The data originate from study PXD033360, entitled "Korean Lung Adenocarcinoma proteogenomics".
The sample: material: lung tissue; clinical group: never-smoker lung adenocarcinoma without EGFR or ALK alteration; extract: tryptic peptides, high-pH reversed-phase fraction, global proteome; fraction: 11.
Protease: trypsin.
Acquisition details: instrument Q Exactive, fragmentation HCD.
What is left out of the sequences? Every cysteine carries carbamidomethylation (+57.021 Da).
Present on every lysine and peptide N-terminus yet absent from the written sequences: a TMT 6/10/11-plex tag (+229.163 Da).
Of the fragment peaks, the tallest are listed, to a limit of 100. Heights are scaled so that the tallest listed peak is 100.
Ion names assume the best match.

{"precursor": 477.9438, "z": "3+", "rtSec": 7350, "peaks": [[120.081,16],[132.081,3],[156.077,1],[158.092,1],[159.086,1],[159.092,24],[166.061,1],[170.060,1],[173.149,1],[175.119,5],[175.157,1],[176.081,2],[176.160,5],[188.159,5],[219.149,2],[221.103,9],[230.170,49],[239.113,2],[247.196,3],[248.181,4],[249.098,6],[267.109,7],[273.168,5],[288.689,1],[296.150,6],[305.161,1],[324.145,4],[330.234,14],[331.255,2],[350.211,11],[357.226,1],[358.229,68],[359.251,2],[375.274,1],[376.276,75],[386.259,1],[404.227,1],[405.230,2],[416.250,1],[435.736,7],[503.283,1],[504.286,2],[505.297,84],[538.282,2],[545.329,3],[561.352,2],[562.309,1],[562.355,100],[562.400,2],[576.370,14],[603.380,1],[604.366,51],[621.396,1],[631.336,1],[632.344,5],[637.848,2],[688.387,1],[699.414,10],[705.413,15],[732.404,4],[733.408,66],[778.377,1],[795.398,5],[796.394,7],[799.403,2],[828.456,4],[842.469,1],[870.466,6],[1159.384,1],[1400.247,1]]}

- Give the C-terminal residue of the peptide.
  K = lysine.

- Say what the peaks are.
  376.276 is y1, 562.355 is y2, 699.414 is y3, 350.211 is y3 2+, 828.456 is y4, 358.229 is b1, 505.297 is b2, 604.366 is b3, 733.408 is b4, 870.466 is b5, 435.736 is b5 2+, 359.251 is y1-NH3, 545.329 is y2-NH3, 273.168 is y2-NH3 2+, 330.234 is a1, 576.370 is a3, 705.413 is a4, 842.469 is a5, 239.113 is internal-EH-CO, 249.098 is internal-EH-H2O, 267.109 is internal-EH, 296.150 is internal-HW-CO, 324.145 is internal-HW, 120.081 is immonium F, 159.092 is immonium W, 230.170 is tag ion

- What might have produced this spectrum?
  1) QFVEHWK (confidence 0.99)

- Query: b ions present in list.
  b1, b2, b3, b4 and b5.

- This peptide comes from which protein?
  Spectrin alpha chain, non-erythrocytic 1 (SPTAN1, Q13813), residues 1847 to 1853.

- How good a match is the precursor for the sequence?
  Against the calculated m/z of 477.9431, the error is +1.4 ppm.